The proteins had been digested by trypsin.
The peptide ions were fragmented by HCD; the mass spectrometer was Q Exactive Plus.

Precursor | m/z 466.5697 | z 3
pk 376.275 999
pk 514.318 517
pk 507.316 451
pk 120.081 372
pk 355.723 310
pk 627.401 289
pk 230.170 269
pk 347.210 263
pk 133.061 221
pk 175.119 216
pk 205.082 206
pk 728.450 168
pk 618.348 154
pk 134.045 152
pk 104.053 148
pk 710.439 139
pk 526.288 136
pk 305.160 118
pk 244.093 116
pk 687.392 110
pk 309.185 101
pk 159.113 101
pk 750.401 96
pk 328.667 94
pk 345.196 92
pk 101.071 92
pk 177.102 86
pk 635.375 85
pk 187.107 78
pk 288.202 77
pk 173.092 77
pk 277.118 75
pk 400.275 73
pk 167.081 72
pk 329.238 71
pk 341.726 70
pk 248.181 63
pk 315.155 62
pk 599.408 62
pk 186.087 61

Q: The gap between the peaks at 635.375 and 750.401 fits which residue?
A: The gap comes to 115.026. The residue that fits is aspartate (D), residue mass 115.027.

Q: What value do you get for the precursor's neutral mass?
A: Computed: 1396.687 Da. Method: (m/z − 1.00728) × 3.

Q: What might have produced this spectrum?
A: {"AGGFESVDQMK(tmt)": 0.99}

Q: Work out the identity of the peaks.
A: y1 +K(tmt) = 376.275, y2 +M = 507.316, y3 +Q = 635.375, y4 +D = 750.401, b3 +AGG = 186.087, y3-NH3 = 618.348, a2 = 101.071, imm M = 104.053, imm F = 120.081, tag ion = 230.170

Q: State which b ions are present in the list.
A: b3.

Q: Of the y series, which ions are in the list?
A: y1, y2, y3 and y4.